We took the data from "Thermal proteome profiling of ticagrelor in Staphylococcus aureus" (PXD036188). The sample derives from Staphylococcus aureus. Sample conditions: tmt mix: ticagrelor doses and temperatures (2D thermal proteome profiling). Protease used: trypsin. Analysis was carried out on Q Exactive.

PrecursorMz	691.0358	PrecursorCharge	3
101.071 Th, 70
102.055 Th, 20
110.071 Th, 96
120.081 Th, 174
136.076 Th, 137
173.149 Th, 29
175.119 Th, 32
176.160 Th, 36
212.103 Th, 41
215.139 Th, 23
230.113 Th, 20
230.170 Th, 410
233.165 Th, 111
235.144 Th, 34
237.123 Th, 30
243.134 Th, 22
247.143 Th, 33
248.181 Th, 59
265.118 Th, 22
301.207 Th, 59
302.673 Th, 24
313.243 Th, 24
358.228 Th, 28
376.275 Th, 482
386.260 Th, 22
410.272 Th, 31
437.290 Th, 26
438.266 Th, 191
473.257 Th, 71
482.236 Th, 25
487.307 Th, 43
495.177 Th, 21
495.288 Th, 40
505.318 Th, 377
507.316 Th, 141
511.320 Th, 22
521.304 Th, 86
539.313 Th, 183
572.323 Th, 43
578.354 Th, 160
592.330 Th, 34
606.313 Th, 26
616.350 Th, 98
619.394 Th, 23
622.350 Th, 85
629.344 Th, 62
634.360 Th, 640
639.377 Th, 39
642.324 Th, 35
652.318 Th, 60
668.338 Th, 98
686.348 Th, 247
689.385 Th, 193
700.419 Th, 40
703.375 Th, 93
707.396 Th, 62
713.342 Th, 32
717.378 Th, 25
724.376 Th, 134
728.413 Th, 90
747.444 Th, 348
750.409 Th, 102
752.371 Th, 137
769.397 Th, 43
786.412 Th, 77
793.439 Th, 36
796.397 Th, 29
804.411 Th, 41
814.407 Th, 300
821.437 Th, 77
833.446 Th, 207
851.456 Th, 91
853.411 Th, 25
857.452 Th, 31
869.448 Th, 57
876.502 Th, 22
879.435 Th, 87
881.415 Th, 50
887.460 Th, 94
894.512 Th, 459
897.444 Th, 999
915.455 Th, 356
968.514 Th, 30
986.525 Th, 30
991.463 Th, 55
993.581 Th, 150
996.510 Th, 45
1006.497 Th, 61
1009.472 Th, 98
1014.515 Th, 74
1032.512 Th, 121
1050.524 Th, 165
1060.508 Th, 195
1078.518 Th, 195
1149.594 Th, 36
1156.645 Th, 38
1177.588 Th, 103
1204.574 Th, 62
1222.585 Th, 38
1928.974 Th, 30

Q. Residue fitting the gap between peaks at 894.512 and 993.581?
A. Difference 99.069, in line with valine (V) (residue mass 99.068).

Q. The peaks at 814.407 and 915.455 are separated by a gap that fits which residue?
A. Spacing 101.048 -> threonine (T), residue mass 101.048.

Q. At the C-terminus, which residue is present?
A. That is lysine (K).

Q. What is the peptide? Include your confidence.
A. (+229.16)-AHTM(+15.99)QTYVFIEEK(+229.16) (prob. 0.99)

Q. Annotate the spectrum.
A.
101.071  immonium Q
102.055  immonium E
110.071  immonium H
120.081  immonium F
136.076  immonium Y
212.103  internal-QT-H2O
215.139  internal-IE-CO
230.113  internal-QT
230.170  intact tag
237.123  internal-TY-CO
243.134  internal-IE
247.143  internal-VF
265.118  internal-TY
301.207  b1
376.275  y1
410.272  a2
438.266  b2
487.307  y2-H2O
505.318  y2
511.320  a3
521.304  b3-H2O
539.313  b3
616.350  y3-H2O
622.350  b4-CH4SO
629.344  y8++
634.360  y3
668.338  b4-H2O
686.348  b4
747.444  y4
750.409  b5-CH4SO
786.412  a5
796.397  b5-H2O
814.407  b5
851.456  b6-CH4SO
876.502  y5-H2O
887.460  a6
894.512  y5
897.444  b6-H2O
915.455  b6
993.581  y6
1014.515  b7-CH4SO
1050.524  a7
1060.508  b7-H2O
1078.518  b7
1149.594  a8
1156.645  y7
1177.588  b8

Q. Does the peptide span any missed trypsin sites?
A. No missed sites.

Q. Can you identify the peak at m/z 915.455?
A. m/z 915.455 corresponds to b6, i.e. the first 6 residues (AHTMQT), charge 1+.